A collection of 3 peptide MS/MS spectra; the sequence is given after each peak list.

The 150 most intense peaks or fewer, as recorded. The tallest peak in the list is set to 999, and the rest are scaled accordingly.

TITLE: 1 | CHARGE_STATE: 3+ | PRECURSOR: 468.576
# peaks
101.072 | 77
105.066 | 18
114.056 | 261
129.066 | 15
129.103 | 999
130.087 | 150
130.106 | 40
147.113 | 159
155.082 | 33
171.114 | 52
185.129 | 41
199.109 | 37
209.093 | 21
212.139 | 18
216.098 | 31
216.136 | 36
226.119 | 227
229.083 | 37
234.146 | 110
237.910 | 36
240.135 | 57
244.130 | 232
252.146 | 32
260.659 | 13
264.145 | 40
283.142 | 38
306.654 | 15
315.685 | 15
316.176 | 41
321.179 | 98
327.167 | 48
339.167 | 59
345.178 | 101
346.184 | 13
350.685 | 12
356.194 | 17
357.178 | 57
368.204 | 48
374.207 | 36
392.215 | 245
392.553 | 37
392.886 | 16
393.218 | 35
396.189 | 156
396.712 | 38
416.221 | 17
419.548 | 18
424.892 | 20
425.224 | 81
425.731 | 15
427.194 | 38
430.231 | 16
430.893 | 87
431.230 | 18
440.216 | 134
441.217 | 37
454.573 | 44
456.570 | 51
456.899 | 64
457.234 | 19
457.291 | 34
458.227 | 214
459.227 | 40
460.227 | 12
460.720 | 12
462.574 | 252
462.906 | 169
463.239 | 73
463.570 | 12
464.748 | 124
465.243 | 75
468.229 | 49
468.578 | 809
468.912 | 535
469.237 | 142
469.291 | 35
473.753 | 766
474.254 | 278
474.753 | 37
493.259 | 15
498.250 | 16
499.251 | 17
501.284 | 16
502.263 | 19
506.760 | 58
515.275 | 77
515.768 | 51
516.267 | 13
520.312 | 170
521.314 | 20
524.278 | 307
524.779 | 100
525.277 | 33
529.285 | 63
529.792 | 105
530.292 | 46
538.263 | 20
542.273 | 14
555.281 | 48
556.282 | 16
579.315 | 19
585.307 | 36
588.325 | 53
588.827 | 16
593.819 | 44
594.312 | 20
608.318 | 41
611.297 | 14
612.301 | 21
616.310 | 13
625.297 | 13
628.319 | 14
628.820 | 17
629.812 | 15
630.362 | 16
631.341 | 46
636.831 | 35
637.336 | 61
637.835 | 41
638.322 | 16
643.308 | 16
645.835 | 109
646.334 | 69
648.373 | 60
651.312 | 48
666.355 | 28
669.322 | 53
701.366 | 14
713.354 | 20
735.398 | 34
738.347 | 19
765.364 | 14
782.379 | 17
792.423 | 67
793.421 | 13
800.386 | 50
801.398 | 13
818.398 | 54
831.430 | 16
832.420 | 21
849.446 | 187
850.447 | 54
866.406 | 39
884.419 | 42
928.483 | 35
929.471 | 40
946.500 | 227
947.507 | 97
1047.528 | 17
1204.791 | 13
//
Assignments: 147.113: y1 | 234.146: y2 | 321.179: y3 | 392.215: y4 | 520.312: y5 | 260.659: y5^2+ | 648.373: y6 | 735.398: y7 | 368.204: y7^2+ | 792.423: y8 | 396.712: y8^2+ | 849.446: y9 | 425.224: y9^2+ | 946.500: y10 | 473.753: y10^2+ | 524.278: y11^2+ | 588.325: y12^2+ | 392.553: y12^3+ | 645.835: y13^2+ | 430.893: y13^3+ | 114.056: b1 | 229.083: b2 | 357.178: b3 | 458.227: b4 | 555.281: b5 | 612.301: b6 | 306.654: b6^2+ | 669.322: b7 | 884.419: b9 | 506.760: b10^2+ | 542.273: b11^2+ | 129.103: y1-H2O | 130.087: y1-NH3 | 216.136: y2-H2O | 374.207: y4-H2O | 252.146: y5-NH3^2+ | 630.362: y6-H2O | 631.341: y6-NH3 | 315.685: y6-H2O^2+ | 316.176: y6-NH3^2+ | 831.430: y9-H2O | 832.420: y9-NH3 | 416.221: y9-H2O^2+ | 928.483: y10-H2O | 929.471: y10-NH3 | 464.748: y10-H2O^2+ | 465.243: y10-NH3^2+ | 515.275: y11-H2O^2+ | 515.768: y11-NH3^2+ | 579.315: y12-H2O^2+ | 636.831: y13-H2O^2+ | 339.167: b3-H2O | 440.216: b4-H2O | 651.312: b7-H2O | 738.347: b8-H2O | 866.406: b9-H2O | 498.250: b10-NH3^2+ | 430.231: a4 | 462.574: precursor-H2O^3+ | 468.578: precursor^3+ | 155.082: int(PG) | 171.114: int(TP-CO) | 199.109: int(TP) | 216.098: int(SQ) | 244.130: int(DK) | 327.167: int(DKT-H2O) | 345.178: int(DKT) | 427.194: int(PGGSQ) | 101.072: imm Q | 130.106: y1-H2O iso1 | 346.184: int(DKT) iso1 | 392.886: y12^3+ iso1 | 393.218: y4 iso1 | 425.731: y9^2+ iso1 | 431.230: y13^3+ iso1 | 441.217: b4-H2O iso1 | 459.227: b4 iso1 | 460.227: b4 iso2 | 462.906: precursor-H2O^3+ iso1 | 463.239: precursor-H2O^3+ iso2 | 463.570: precursor-H2O^3+ iso3 | 468.912: precursor^3+ iso1 | 474.254: y10^2+ iso1 | 474.753: y10^2+ iso2 | 516.267: y11-NH3^2+ iso1 | 521.314: y5 iso1 | 524.779: y11^2+ iso1 | 525.277: y11^2+ iso2 | 556.282: b5 iso1 | 588.827: y12^2+ iso1 | 646.334: y13^2+ iso1 | 793.421: y8 iso1 | 850.447: y9 iso1 | 947.507: y10 iso1
Top hit: (+42.01)-ADKTPGGSQKASSK
Match probability: 99%
Not ruled out: none

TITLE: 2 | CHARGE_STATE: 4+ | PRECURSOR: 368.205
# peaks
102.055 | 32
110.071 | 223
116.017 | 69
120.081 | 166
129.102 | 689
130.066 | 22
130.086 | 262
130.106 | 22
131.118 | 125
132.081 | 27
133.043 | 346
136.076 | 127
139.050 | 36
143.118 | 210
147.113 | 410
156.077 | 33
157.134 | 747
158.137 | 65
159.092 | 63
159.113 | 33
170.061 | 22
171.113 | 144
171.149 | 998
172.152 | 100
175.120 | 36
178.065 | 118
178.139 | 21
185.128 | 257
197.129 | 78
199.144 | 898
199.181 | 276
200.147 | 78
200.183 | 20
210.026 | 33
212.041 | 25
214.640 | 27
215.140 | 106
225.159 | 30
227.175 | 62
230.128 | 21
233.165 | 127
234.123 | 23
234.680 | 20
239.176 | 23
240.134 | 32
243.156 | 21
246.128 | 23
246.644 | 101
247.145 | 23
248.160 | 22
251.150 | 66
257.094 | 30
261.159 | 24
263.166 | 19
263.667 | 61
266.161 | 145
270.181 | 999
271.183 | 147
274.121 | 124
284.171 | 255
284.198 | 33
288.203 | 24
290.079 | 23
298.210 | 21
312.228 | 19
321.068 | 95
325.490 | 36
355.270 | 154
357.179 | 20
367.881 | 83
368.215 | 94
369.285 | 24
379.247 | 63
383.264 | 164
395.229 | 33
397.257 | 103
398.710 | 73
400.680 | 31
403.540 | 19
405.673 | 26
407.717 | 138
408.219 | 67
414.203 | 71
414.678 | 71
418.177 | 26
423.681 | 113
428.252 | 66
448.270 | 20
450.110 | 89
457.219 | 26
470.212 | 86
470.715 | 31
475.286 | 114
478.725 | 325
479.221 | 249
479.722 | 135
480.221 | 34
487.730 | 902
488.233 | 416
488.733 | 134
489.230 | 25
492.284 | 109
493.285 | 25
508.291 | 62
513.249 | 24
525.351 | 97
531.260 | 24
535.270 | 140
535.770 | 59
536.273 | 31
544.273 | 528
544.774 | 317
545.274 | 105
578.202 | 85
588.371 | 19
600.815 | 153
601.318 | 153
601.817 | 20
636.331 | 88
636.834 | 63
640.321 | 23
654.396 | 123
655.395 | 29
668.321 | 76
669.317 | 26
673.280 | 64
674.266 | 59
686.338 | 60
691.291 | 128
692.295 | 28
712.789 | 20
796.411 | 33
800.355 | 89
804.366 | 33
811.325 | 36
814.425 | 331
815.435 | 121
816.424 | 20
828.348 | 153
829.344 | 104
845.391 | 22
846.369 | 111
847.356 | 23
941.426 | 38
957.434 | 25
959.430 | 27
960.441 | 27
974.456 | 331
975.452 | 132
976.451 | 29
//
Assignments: 147.113: y1 | 284.171: y2 | 397.257: y3 | 525.351: y4 | 654.396: y5 | 814.425: y6 | 407.717: y6^2+ | 974.456: y7 | 487.730: y7^2+ | 325.490: y7^3+ | 544.273: y8^2+ | 600.815: y9^2+ | 636.331: y10^2+ | 199.144: b2 | 270.181: b3 | 383.264: b4 | 129.102: y1-H2O | 130.086: y1-NH3 | 266.161: y2-H2O | 379.247: y3-H2O | 796.411: y6-H2O | 398.710: y6-H2O^2+ | 957.434: y7-NH3 | 478.725: y7-H2O^2+ | 479.221: y7-NH3^2+ | 535.270: y8-H2O^2+ | 171.149: a2 | 355.270: a4 | 143.118: int(VA-CO) | 157.134: int(AL-CO) | 171.113: int(VA) | 185.128: int(AL) | 199.181: int(LI-CO) | 227.175: int(LI) | 246.128: int(IC(+57.02)-CO) | 251.150: int(LH) | 274.121: int(IC(+57.02)) | 284.198: int(VAL) | 290.079: int(C(+57.02)E) | 298.210: int(ALI) | 321.068: int(C(+57.02)C(+57.02)) | 418.177: int(C(+57.02)EK) | 450.110: int(C(+57.02)C(+57.02)E) | 508.291: int(EKLH) | 531.260: int(C(+57.02)EKL) | 578.202: int(C(+57.02)C(+57.02)EK) | 102.055: imm E | 110.071: imm H | 133.043: imm C(cam) | 130.106: y1-H2O iso1 | 158.137: int(AL-CO) iso1 | 172.152: a2 iso1 | 200.147: b2 iso1 | 200.183: int(LI-CO) iso1 | 271.183: b3 iso1 | 408.219: y6^2+ iso1 | 479.722: y7-NH3^2+ iso1 | 480.221: y7-NH3^2+ iso2 | 488.233: y7^2+ iso1 | 488.733: y7^2+ iso2 | 489.230: y7^2+ iso3 | 535.770: y8-H2O^2+ iso1 | 536.273: y8-H2O^2+ iso2 | 544.774: y8^2+ iso1 | 545.274: y8^2+ iso2 | 601.318: y9^2+ iso1 | 601.817: y9^2+ iso2 | 636.834: y10^2+ iso1 | 655.395: y5 iso1 | 815.435: y6 iso1 | 975.452: y7 iso1 | 976.451: y7 iso2
Top hit: VVALIC(+57.02)C(+57.02)EKLHK
Match probability: 99%
Not ruled out: none

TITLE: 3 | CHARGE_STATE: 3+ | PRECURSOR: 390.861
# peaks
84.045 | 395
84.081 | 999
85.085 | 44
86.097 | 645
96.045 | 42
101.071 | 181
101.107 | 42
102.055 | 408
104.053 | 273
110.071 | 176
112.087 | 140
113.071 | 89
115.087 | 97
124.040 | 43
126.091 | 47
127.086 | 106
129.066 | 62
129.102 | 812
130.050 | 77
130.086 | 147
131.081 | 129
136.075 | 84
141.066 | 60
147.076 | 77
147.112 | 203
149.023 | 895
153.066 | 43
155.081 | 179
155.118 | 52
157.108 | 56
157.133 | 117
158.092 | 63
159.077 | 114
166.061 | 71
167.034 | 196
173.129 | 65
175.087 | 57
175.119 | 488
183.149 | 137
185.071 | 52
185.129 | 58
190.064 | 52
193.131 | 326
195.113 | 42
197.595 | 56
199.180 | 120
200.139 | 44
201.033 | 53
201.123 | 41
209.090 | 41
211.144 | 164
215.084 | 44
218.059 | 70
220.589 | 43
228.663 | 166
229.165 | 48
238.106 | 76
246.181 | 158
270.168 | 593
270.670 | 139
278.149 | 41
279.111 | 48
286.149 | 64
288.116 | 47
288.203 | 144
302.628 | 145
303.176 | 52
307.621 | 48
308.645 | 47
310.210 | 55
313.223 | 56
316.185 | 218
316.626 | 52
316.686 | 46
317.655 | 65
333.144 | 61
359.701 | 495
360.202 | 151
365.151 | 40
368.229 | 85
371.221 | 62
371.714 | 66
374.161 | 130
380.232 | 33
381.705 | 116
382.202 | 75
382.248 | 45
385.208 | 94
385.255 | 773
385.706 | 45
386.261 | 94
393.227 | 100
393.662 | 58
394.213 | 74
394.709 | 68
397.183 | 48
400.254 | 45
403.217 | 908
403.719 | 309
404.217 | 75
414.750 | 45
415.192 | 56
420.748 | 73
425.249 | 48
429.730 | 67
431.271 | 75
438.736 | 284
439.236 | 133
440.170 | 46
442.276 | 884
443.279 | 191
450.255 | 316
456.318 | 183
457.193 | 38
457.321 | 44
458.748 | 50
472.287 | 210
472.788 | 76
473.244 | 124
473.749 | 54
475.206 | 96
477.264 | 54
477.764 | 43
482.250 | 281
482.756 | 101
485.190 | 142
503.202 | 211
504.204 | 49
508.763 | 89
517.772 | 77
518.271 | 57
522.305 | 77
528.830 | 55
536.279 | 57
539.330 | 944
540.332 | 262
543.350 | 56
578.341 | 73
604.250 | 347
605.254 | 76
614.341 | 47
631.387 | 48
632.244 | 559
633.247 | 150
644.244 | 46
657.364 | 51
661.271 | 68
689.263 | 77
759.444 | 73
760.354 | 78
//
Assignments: 175.119: y1 | 288.203: y2 | 385.255: y3 | 193.131: y3^2+ | 442.276: y4 | 539.330: y5 | 270.168: y5^2+ | 477.264: y8^2+ | 218.059: b2 | 374.161: b3 | 503.202: b4 | 632.244: b5 | 316.626: b5^2+ | 365.151: b6^2+ | 393.662: b7^2+ | 157.108: y1-H2O | 158.092: y1-NH3 | 368.229: y3-NH3 | 425.249: y4-NH3 | 522.305: y5-NH3 | 485.190: b4-H2O | 307.621: b5-H2O^2+ | 190.064: a2 | 475.206: a4 | 604.250: a5 | 397.183: int(REE-H2O) | 415.192: int(REE) | 84.045: imm E-H2O | 86.097: imm L/I | 102.055: imm E | 112.087: imm R-NH3 | 270.670: y5^2+ iso1 | 386.261: y3 iso1 | 443.279: y4 iso1 | 477.764: y8^2+ iso1 | 504.204: b4 iso1 | 540.332: y5 iso1 | 605.254: a5 iso1 | 633.247: b5 iso1
Top hit: GC(+57.02)REEPGPLR
Match probability: 99%
Not ruled out: none

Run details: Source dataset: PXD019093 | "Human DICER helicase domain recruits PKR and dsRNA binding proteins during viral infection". Origin (species): Homo sapiens. The measurements were made on Q Exactive.